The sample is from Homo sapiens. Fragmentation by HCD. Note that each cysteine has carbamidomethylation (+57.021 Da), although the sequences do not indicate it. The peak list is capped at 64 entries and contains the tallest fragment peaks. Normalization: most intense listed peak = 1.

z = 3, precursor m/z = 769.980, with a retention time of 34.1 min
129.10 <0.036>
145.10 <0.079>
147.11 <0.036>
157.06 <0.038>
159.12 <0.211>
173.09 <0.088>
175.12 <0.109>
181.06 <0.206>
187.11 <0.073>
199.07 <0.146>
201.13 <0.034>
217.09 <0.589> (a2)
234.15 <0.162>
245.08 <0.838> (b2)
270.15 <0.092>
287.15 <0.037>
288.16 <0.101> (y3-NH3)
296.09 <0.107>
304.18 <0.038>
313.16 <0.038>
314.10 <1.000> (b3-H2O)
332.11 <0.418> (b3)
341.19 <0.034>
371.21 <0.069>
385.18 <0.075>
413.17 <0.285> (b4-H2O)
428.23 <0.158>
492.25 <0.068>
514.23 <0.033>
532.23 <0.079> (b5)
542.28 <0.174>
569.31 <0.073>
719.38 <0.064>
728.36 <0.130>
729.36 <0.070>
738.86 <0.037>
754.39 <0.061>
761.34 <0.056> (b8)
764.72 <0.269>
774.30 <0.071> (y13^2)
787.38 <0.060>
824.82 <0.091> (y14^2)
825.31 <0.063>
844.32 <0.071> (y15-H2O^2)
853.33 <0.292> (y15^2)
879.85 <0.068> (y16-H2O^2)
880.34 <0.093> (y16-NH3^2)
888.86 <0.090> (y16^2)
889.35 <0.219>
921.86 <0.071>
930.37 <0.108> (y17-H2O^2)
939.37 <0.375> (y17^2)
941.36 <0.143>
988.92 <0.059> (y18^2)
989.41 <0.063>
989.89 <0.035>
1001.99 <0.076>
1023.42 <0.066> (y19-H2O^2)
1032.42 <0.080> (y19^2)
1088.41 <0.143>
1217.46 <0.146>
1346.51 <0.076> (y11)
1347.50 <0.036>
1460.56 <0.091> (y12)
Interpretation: DESVTAGTSNEEECWNGHSKA (90%)
Mods: only the fixed ones
Molecular formula: C92H138N28O40S
Theoretical neutral mass: 2306.9346 Da
Bonds covered: 9 of 20
From protein: Glypican-6 (GPC6, Q9Y625)
Position in protein: 409-429